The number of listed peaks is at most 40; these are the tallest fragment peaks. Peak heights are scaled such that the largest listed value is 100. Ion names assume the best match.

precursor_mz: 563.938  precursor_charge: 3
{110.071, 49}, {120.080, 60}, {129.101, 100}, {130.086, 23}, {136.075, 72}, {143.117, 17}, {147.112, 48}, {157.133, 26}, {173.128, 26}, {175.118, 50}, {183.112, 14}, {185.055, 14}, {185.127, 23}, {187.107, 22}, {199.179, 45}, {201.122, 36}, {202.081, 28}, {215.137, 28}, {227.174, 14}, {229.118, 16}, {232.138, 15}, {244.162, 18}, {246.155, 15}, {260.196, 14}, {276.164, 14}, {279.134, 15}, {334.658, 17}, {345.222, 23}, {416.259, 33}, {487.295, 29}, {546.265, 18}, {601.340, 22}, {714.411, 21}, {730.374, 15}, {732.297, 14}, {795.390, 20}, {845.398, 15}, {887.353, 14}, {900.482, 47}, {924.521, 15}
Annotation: y1 +R (175.118), y2 +G (232.138), y3 +L (345.222), y4 +A (416.259), y5 +A (487.295), y6 +N (601.340), y7 +E (730.374), b7 (845.398), Imm-H (110.071), Imm-F (120.080)
Leading candidate: VNHSFM[Oxidation]LDENAALGR 0.99
Mods: oxidation on M6
Share of listed intensity explained: 28%
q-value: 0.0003
Residues the ladder does not order: V1-L7

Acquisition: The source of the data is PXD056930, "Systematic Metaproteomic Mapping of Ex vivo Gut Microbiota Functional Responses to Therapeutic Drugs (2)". The sample: organism: human gut metagenome; material: feces (ex vivo cultured gut microbiota). Digested with trypsin. Acquisition details: instrument Orbitrap Exploris 480, fragmentation HCD.